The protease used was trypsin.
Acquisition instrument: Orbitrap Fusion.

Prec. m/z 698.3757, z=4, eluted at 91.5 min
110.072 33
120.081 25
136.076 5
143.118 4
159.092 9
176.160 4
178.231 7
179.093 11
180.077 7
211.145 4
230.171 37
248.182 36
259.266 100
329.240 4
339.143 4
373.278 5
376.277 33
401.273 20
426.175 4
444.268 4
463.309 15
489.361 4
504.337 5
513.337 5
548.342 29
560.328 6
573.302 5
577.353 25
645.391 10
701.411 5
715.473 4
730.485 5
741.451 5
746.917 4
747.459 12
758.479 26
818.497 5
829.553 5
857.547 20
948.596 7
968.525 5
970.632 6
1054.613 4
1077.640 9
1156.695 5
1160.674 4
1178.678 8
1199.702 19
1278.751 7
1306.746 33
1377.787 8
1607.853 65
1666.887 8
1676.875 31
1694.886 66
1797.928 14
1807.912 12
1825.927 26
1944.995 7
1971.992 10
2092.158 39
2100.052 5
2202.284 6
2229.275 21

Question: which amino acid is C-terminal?
Lysine [K].

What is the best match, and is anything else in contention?
(+229.16)-VDFK(+229.16)ETQWDSMFAGLNSK(+229.16), probability 99%

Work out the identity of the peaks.
imm(F) at 120.081, imm(W) at 159.092, whole tag at 230.171, b1 at 329.240, y1 at 376.277, b2 at 444.268, y2 at 463.309, y3-17 at 560.328, y3 at 577.353, b8^2+ at 746.917, y5 at 747.459, y6 at 818.497, b4 at 948.596, b5 at 1077.640, b6-18 at 1160.674, b6 at 1178.678, a7 at 1278.751, b7 at 1306.746, b9 at 1607.853, a10 at 1666.887, b10-18 at 1676.875, b10 at 1694.886, a11 at 1797.928, b11-18 at 1807.912, b11 at 1825.927

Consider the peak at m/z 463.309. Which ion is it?
Assignment for m/z 463.309: y2, i.e. the last 2 residues (SK), charge 1+.

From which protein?
L-cystine-binding protein TcyA (tcyA, P42199), residues 87 to 104.

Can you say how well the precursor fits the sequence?
The mass error is +2.5 ppm, as the calculated m/z is 698.3739.

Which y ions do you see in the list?
y1, y2, y3, y5 and y6.